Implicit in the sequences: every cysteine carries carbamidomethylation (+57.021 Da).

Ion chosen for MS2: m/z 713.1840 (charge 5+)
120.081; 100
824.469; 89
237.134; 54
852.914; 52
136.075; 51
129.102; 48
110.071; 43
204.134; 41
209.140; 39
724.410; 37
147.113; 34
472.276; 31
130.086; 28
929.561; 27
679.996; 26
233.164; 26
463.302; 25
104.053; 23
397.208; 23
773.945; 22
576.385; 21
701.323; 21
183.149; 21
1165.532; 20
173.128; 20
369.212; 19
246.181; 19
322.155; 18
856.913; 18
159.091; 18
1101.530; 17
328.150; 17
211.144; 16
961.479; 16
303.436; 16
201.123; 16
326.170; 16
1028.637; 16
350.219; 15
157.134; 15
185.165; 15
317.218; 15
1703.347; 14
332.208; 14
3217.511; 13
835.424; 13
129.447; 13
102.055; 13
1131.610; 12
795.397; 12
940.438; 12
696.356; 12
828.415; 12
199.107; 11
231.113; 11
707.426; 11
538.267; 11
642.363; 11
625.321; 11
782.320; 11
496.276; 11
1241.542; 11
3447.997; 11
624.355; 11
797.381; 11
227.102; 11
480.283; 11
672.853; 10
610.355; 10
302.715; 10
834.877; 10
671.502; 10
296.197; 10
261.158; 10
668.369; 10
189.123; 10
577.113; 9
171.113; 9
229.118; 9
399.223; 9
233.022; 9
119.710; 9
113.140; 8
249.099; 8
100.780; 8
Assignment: HVIILMTDGLHNMGGDPITVIDEIRDLLYIGK 99%
Elemental formula: C159H261N41O47S2
Theoretical neutral mass: 3560.8735 Da
Intensity explained: 44%
Protein: Complement factor B (CFB, P00751)
Protein positions: 382-413
Organism: Homo sapiens
Measured neutral mass: 3560.884 Da
Order not fixed by the main ion series: H1-V2, T7-N12, M13-G15, P17-I18, I21-D22, E23-L28
Annotated peaks: y(1) = 147.113; y(2) = 204.134; y(3) = 317.218; y(4) = 480.283; y(10)++ = 610.355; y(12)++ = 724.410; y(13)++ = 773.945; y(14)++ = 824.469; b(2) = 237.134; b(3) = 350.219; b(4) = 463.302; b(5) = 576.385; b(6) = 707.426; b(12)++ = 672.853; b(15)++ = 795.397; b(16)++ = 852.914; y(1)-H2O = 129.102; y(1)-NH3 = 130.086; b(3)-H2O = 332.208; a(2) = 209.140; internal-DPI = 326.170; imm E = 102.055; imm M = 104.053; imm H = 110.071; imm Y = 136.075

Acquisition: Organisms in this study: Homo sapiens and Mycobacterium tuberculosis H37Rv. Experimental condition: material: exhaled breath condensate; extract: total protein, trypsin digest. Protein digestion was performed with trypsin. Instrument = Q Exactive HF-X.